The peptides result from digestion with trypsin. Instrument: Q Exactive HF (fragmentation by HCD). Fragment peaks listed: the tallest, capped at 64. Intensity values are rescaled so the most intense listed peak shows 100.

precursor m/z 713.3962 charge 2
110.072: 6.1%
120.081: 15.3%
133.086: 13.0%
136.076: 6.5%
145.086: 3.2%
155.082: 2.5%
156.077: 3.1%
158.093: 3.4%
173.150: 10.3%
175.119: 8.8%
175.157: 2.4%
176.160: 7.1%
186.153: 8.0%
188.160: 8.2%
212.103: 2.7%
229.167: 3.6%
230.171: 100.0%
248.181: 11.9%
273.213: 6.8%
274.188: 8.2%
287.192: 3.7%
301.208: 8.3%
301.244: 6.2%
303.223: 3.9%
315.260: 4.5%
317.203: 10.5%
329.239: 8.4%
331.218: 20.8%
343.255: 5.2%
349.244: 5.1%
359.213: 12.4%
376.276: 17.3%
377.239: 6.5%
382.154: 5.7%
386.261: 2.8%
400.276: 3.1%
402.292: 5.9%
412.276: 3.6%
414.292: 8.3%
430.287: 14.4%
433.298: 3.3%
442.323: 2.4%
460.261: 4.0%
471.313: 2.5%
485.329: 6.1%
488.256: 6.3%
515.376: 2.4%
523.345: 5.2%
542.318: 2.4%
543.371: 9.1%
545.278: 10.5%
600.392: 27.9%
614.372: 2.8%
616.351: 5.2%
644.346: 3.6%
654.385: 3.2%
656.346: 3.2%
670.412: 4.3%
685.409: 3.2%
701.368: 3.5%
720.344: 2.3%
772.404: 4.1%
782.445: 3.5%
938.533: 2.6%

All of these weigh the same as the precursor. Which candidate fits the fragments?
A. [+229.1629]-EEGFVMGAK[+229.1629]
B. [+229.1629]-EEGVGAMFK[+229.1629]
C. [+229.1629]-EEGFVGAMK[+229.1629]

Candidate B. The matched b and y ions number 5 for A, 11 for B and 5 for C.

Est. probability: 0.99
Fragment ions: 376.276 (y1 +K[+229.1629]), 523.345 (y2 +F), 654.385 (y3 +M), 782.445 (y5 +GA), 938.533 (y7 +GV), 359.213 (b1 +[+229.1629]-E), 488.256 (b2 +E), 545.278 (b3 +G), 644.346 (b4 +V), 701.368 (b5 +G), 772.404 (b6 +A), 331.218 (a1), 460.261 (a2), 616.351 (a4), 120.081 (immonium F), 230.171 (whole tag)